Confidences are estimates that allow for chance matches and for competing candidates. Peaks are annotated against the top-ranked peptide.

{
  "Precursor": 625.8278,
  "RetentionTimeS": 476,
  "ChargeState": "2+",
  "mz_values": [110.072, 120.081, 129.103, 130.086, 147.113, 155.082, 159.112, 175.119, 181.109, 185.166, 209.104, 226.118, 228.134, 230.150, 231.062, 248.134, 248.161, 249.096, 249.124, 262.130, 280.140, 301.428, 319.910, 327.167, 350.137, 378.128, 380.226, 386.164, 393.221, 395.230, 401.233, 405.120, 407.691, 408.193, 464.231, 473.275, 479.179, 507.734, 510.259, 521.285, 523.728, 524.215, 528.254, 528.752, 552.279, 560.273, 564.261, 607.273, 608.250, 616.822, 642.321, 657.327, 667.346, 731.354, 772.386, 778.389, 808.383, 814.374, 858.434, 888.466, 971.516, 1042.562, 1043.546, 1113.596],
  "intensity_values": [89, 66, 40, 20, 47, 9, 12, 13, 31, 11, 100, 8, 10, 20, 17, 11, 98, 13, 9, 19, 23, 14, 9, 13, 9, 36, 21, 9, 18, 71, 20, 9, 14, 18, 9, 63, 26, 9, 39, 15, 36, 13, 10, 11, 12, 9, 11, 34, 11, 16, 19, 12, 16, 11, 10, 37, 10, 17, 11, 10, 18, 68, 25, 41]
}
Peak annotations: 110.072 is Imm-H | 129.103 is y1-H2O | 130.086 is y1-NH3 | 147.113 is y1 | 181.109 is a2 | 209.104 is b2 | 226.118 is QP internal | 230.150 is y2-H2O | 248.161 is y2 | 262.130 is b3-H2O | 280.140 is b3 | 327.167 is PQT internal | 393.221 is b4 | 473.275 is y4 | 521.285 is b5 | 616.822 is p-H2O++ | 778.389 is b7 | 858.434 is y7 | 971.516 is y8 | 1042.562 is y9 | 1113.596 is y10
Peptide: HAALQEQPQTK [confident, 99%]
Mods: none; Monoisotopic mass: 1249.6415 Da; Precursor mass error: -0.4 ppm; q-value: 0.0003; From protein: Uncharacterized protein isoform X1 (hla-dpa1, A0AB32TP70); Organism: Danio rerio; Measured neutral mass: 1249.641 Da; Order not shown by the fragments: E6-Q7, P8-Q9

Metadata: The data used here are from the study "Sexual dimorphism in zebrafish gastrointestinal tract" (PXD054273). Taxon: Danio rerio. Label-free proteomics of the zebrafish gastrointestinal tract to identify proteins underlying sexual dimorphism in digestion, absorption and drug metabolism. Peptides were generated by digestion with trypsin. These are HCD spectra acquired on Q Exactive HF.